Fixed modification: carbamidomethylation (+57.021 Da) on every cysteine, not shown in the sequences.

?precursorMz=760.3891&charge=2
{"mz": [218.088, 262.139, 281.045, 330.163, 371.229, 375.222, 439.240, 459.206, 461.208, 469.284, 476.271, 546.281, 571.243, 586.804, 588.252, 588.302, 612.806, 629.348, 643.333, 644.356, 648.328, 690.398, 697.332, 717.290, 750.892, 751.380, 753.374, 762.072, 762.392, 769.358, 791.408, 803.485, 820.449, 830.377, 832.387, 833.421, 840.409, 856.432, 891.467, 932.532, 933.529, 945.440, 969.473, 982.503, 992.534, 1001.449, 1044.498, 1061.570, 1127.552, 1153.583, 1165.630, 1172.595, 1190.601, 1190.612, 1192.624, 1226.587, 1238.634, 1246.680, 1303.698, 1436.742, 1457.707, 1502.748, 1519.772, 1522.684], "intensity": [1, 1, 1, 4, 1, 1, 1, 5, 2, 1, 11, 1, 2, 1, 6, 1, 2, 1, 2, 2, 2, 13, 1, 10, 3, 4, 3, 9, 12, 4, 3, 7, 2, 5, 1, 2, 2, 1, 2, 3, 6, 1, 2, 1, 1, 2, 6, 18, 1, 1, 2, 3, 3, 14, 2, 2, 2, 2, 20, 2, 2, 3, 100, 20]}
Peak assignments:
m/z 262.139: y2
m/z 375.222: y3
m/z 476.271: y4
m/z 690.398: y5
m/z 803.485: y6
m/z 932.532: y7
m/z 1061.570: y8
m/z 1190.612: y9
m/z 1303.698: y10
m/z 330.163: b3
m/z 459.206: b4
m/z 588.252: b5
m/z 717.290: b6
m/z 830.377: b7
m/z 1044.498: b8
m/z 1172.595: y9-H2O
m/z 586.804: y9-H2O^2
m/z 1127.552: b9-H2O
m/z 751.380: precursor-H2O^2
m/z 1519.772: precursor
Match: SEIEEELK[+86.0368]TLDK, strong, 90%
Modifications: hydroxyisobutyrylation on K8
Monoisotopic mass: 1518.7665 Da
Error: -1.9 ppm
Cleavages seen: 9 of 11
Source protein: Bcl-2-like protein 13 (Bcl2l13, P59017)
Location: 58-69
Precursor neutral mass: 1518.764 Da
Residues the ladder does not order: S1-E2, D11-K12

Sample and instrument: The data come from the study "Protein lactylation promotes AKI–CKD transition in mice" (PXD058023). The sample was prepared from Mus musculus. Sample details: material: kidney. Proteolysis was carried out with trypsin. MS instrument: timsTOF Pro. Multiply charged fragments may be listed at their singly charged m/z, since the data were charge-deconvoluted.